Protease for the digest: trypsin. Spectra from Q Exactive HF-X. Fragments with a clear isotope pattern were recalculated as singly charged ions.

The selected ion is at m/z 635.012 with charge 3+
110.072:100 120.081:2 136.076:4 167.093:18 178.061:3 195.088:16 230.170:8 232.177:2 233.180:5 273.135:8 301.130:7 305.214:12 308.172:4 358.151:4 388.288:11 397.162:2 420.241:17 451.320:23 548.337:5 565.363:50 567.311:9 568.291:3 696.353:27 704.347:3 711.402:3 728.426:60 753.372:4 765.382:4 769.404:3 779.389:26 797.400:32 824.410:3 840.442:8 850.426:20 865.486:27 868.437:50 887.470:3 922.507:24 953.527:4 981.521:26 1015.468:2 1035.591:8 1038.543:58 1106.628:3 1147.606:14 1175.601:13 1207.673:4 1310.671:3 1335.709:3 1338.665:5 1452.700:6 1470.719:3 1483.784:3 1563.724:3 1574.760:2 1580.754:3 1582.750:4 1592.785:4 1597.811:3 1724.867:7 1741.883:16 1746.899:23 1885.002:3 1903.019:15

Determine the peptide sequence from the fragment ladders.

With m/z 635.012 and charge 3+, the precursor has a neutral mass of 1902.014 Da.

y ions: C-terminus first, starting mass water plus a proton (19.018):
y1 451.320: +432.302 = K(+304.21)
y2 565.363: +114.043 = N
y3 728.426: +163.063 = Y
y4 865.486: +137.060 = H
y5 922.507: +57.021 = G
y6 1035.591: +113.084 = L/I
y7 1106.628: +71.037 = A
y8 1207.673: +101.045 = T
y10 1483.784: +276.111 = a gap that could be E + F
Mass difference, last y ion to MH+: 419.24 = D with the terminal +304.21

Beginning at a proton (1.007), read the b ions from the N-terminus:
b1 420.241: +419.234 = D with the terminal +304.21
b2 567.311: +147.070 = F
b3 696.353: +129.042 = E
b4 797.400: +101.047 = T
b5 868.437: +71.037 = A
b6 981.521: +113.084 = L/I
b7 1038.543: +57.022 = G
b8 1175.601: +137.058 = H
b9 1338.665: +163.064 = Y
b10 1452.700: +114.035 = N
From the last b ion up to MH+ less water: 432.31 = K(+304.21)

The match is [+304.2071]-DFETALGHYNK[+304.2071] (calculated mass 1902.013 Da). Caveat: nothing in these steps tells L from I.

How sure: near certain, 99%
Fragment annotation: 110.072: imm. H, 120.081: imm. F, 136.076: imm. Y, 167.093: int(GH-CO), 195.088: int(GH), 273.135: int(HY-CO), 301.130: int(HY), 305.214: intact tag, 308.172: int(LGH), 358.151: int(GHY), 420.241: b1, 451.320: y1, 548.337: y2-NH3, 565.363: y2, 567.311: b2, 696.353: b3, 711.402: y3-NH3, 728.426: y3, 769.404: a4, 779.389: b4-H2O, 797.400: b4, 840.442: a5, 850.426: b5-H2O, 865.486: y4, 868.437: b5, 922.507: y5, 953.527: a6, 981.521: b6, 1035.591: y6, 1038.543: b7, 1106.628: y7, 1147.606: a8, 1175.601: b8, 1207.673: y8, 1310.671: a9, 1338.665: b9, 1452.700: b10, 1483.784: y10, 1903.019: p